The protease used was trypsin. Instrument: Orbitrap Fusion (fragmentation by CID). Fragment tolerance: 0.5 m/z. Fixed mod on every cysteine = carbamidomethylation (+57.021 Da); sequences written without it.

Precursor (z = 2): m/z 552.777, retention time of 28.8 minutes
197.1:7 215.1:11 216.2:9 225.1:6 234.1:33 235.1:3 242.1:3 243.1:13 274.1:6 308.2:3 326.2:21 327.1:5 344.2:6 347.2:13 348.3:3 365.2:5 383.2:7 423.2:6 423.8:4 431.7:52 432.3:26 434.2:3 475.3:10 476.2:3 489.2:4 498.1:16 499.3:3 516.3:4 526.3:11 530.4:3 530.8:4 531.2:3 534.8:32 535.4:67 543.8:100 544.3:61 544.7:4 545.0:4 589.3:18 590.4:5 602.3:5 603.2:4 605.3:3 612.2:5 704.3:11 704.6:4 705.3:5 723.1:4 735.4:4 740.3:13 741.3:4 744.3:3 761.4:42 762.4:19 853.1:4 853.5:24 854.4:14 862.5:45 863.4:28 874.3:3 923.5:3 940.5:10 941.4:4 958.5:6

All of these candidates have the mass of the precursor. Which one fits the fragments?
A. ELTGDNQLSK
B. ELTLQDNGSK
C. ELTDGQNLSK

Final answer: A, ELTGDNQLSK. Matches (b and y ions) = 12 for A, 7 for B and 10 for C.

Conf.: near certain, 99%
Peaks accounted for: 215.1 [a_2+]; 225.1 [b_2-H2O+]; 234.1 [y_2+]; 243.1 [b_2+]; 326.2 [b_3-H2O+]; 344.2 [b_3+]; 347.2 [y_3+]; 383.2 [b_4-H2O+]; 431.7 [y_8++]; 475.3 [y_4+]; 476.2 [y_4+ M+1]; 498.1 [b_5-H2O+]; 499.3 [b_5-H2O+ M+1]; 516.3 [b_5+]; 543.8 [parent-H2O++]; 589.3 [y_5+]; 590.4 [y_5+ M+1]; 602.3 [a_6+]; 612.2 [b_6-H2O+]; 704.3 [y_6+]; 740.3 [b_7-H2O+]; 744.3 [y_7-NH3+]; 761.4 [y_7+]; 762.4 [y_7+ M+1]; 853.5 [b_8-H2O+]; 862.5 [y_8+]; 863.4 [y_8+ M+1]; 940.5 [b_9-H2O+]